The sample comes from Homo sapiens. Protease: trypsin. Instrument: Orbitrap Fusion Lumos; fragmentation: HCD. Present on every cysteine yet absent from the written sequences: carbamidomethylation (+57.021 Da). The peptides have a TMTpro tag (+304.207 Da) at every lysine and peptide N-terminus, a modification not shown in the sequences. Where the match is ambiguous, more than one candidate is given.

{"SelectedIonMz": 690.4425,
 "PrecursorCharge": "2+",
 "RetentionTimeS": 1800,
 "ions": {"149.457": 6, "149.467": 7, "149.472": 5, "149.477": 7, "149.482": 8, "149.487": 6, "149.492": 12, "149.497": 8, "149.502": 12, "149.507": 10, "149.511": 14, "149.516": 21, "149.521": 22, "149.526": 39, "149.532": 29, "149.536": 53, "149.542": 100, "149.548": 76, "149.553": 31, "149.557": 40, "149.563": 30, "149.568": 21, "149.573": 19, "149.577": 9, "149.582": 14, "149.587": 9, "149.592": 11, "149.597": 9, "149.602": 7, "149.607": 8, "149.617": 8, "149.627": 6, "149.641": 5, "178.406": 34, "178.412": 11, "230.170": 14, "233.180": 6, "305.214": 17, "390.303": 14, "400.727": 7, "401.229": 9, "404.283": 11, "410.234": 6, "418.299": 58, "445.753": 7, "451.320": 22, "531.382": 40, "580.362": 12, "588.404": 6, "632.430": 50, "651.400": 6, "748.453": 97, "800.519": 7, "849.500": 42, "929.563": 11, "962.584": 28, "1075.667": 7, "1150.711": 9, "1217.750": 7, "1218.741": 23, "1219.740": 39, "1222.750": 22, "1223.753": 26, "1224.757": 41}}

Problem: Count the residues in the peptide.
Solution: Peptide length = 7 residues.

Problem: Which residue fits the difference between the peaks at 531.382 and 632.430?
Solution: The residue matching the gap of 101.048 is threonine (T), residue mass 101.048.

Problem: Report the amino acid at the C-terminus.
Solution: K, lysine.

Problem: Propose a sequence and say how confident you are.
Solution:
* LITPAEK | 99%

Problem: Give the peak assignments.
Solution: cleaved tag = 305.214 | a1 = 390.303 | b1 = 418.299 | y1 = 451.320 | b2 = 531.382 | y2 = 580.362 | b3 = 632.430 | y3 = 651.400 | y4 = 748.453 | b5 = 800.519 | y5 = 849.500 | b6 = 929.563 | y6 = 962.584

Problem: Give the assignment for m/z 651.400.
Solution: The ion y3 gives the peak at m/z 651.400; it corresponds to the last 3 residues (AEK), charge 1+.

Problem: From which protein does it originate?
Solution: BRO1 domain-containing protein BROX (BROX, Q5VW32), residues 165 to 171.

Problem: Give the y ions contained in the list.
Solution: y1, y2, y3, y4, y5 and y6.

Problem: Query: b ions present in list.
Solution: b1, b2, b3, b5 and b6.